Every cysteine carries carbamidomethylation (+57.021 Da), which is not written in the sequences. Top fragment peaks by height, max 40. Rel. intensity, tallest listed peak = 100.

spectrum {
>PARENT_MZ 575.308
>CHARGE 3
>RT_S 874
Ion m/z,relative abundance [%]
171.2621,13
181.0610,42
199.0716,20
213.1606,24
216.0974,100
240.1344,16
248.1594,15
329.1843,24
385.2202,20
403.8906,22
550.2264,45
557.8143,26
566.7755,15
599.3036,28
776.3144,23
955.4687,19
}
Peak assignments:
ion	m/z
y2	248.16
y3	385.22
y8	955.47
y10^2	599.30
b2	216.10
b3	329.18
b2-NH3	199.07
IV internal	213.16
Possible identities:
1. SQIVVNKQNDNVHTK: 90%
Modified residues: none; Formula: C72H122N24O25; Calculated monoisotopic mass: 1722.9013 Da; Backbone bonds with an ion: 6 of 14; Order taken from the database: S1-Q2, N6-K7, Q8-V12, T14-K15

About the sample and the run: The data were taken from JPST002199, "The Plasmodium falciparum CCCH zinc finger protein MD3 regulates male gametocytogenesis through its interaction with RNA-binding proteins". Conditions of this sample: organism: Plasmodium falciparum. Digestion enzyme: trypsin. Precursors were fragmented using HCD.